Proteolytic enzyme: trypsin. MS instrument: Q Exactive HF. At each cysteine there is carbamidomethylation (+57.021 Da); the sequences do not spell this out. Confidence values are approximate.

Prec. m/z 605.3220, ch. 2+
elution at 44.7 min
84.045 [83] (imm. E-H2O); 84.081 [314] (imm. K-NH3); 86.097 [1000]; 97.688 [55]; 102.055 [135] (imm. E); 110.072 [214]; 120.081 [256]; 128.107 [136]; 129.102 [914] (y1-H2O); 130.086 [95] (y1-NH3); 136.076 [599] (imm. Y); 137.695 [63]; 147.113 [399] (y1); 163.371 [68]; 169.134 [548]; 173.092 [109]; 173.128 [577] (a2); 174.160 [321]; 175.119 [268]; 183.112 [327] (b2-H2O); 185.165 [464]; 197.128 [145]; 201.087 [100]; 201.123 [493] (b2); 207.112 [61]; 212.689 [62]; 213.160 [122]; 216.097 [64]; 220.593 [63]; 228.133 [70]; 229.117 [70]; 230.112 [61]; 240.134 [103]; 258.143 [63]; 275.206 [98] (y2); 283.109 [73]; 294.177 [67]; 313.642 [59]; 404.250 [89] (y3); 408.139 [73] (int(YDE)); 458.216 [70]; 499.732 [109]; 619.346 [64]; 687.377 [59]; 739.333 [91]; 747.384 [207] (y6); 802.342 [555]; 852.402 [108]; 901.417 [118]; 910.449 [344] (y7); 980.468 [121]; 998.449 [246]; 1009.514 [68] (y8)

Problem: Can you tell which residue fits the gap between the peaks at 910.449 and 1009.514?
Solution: The spacing comes out at 99.065. That corresponds to valine (V), residue mass 99.068.

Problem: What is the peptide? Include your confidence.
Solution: VTVYDEVEKK (confidence 0.99)

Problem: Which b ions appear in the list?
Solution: b2.

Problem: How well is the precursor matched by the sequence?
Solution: Theoretical m/z 605.3217; mass error +0.5 ppm.

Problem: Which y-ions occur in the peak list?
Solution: y1, y2, y3, y6, y7 and y8.